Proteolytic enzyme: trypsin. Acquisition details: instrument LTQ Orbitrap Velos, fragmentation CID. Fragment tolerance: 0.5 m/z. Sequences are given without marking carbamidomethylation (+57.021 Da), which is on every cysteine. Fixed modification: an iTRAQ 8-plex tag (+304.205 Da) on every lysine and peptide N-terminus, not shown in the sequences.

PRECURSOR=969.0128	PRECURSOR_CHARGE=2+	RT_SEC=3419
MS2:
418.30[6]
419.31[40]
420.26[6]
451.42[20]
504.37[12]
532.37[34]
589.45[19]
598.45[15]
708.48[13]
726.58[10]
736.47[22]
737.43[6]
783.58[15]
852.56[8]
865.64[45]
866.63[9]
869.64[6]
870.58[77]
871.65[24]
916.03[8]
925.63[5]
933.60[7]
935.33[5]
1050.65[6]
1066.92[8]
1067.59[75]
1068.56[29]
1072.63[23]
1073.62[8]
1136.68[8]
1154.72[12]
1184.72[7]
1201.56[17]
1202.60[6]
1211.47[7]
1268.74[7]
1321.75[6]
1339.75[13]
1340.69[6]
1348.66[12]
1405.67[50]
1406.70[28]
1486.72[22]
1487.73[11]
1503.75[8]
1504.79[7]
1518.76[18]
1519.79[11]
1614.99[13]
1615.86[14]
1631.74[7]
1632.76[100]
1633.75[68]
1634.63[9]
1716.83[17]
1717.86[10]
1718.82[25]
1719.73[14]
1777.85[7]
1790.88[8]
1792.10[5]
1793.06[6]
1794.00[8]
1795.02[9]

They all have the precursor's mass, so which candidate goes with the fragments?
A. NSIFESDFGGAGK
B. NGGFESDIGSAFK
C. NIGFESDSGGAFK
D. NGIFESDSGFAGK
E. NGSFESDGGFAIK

The answer is C. Looking at matched b and y ions, we get 5 for A, 7 for B, 21 for C, 16 for D and 4 for E.

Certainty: 0.99
Fragment assignments:
451.42 → y1
598.45 → y2
726.58 → y4
783.58 → y5
870.58 → y6
1072.63 → y8
1201.56 → y9
1348.66 → y10
1405.67 → y11
1518.76 → y12
419.31 → b1
532.37 → b2
589.45 → b3
736.47 → b4
865.64 → b5
1067.59 → b7
1154.72 → b8
1268.74 → b10
1339.75 → b11
1486.72 → b12
852.56 → y6-H2O
1184.72 → y9-NH3
1050.65 → b7-NH3
1136.68 → b8-H2O
1321.75 → b11-H2O
504.37 → a2
708.48 → a4 or y4-H2O
420.26 → b1 iso1
737.43 → b4 iso1
866.63 → b5 iso1
871.65 → y6 iso1
1068.56 → b7 iso1
1073.62 → y8 iso1
1202.60 → y9 iso1
1340.69 → b11 iso1
1406.70 → y11 iso1
1487.73 → b12 iso1
1519.79 → y12 iso1